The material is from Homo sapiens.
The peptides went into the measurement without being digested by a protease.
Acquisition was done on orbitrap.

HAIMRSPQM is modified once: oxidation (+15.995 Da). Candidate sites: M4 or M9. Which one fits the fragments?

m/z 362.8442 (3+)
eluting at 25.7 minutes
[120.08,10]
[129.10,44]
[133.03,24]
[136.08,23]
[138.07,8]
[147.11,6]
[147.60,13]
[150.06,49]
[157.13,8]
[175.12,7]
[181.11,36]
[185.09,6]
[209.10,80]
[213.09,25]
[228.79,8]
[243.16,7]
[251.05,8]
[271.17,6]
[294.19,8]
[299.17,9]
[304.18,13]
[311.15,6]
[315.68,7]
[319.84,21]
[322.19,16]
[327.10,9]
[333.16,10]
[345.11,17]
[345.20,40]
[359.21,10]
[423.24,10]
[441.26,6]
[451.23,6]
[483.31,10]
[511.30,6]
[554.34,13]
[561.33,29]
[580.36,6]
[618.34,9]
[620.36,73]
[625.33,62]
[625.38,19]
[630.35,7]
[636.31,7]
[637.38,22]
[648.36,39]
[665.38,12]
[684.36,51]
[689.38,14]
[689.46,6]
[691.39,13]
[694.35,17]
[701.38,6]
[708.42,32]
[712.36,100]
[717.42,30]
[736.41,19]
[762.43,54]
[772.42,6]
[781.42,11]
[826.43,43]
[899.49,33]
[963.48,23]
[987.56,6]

Answer: M4 (HAIM[Oxidation]RSPQM). Take y1 at 150.06, b5 at 625.33 and b6 at 712.36: this evidence fits M4 and not M9.

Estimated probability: 0.99
Marked peaks:
| m/z | ion |
|---|---|
| 150.06 | y1 |
| 181.11 | a2 |
| 209.10 | b2 |
| 294.19 | a3 |
| 304.18 | b3-H2O |
| 322.19 | b3 |
| 561.33 | b5-CH4SO |
| 625.33 | b5 |
| 648.36 | b6-CH4SO |
| 684.36 | a6 |
| 694.35 | b6-H2O |
| 712.36 | b6 |